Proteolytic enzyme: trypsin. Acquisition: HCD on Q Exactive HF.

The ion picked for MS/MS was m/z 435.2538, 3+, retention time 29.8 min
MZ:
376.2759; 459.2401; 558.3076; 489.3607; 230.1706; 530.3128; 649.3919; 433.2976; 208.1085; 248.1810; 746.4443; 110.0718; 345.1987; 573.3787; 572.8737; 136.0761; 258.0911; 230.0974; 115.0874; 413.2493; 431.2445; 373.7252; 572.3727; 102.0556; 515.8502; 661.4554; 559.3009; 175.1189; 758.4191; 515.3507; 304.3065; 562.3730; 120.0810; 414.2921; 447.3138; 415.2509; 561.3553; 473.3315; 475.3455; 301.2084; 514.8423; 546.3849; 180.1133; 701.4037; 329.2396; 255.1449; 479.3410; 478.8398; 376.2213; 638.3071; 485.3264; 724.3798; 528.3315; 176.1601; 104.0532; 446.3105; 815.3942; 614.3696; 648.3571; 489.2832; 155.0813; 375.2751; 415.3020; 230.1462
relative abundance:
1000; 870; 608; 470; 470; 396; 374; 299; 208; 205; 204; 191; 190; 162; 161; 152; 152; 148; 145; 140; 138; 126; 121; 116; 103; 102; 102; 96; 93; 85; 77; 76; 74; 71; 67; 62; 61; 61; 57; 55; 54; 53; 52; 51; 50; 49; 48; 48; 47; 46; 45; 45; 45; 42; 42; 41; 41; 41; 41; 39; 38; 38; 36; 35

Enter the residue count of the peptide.
The peptide is 7 residues long.

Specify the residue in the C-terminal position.
It is lysine (K).

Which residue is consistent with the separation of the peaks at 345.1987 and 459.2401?
The separation is 114.0414, consistent with asparagine (N) at residue mass 114.0429.

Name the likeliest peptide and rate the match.
1. [+229.1629]-DNVPC[+57.0215]LK[+229.1629], probability 0.99

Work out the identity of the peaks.
376.2759: y1, 459.2401: b2, 558.3076: b3, 489.3607: y2, 230.1706: cleaved tag, 530.3128: a3, 649.3919: y3, 746.4443: y4, 345.1987: b1, 258.0911: int PC[+57.0215], 230.0974: int PC[+57.0215]-CO, 431.2445: a2, 373.7252: y4^2, 815.3942: b5

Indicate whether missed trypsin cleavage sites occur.
No missed sites.

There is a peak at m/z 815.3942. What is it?
The peak at m/z 815.3942 is the ion b5, which here means the first 5 residues (DNVPC), charge 1+.

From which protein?
Syntaxin-binding protein 5 (Stxbp5, Q9WU70), residues 596 to 602.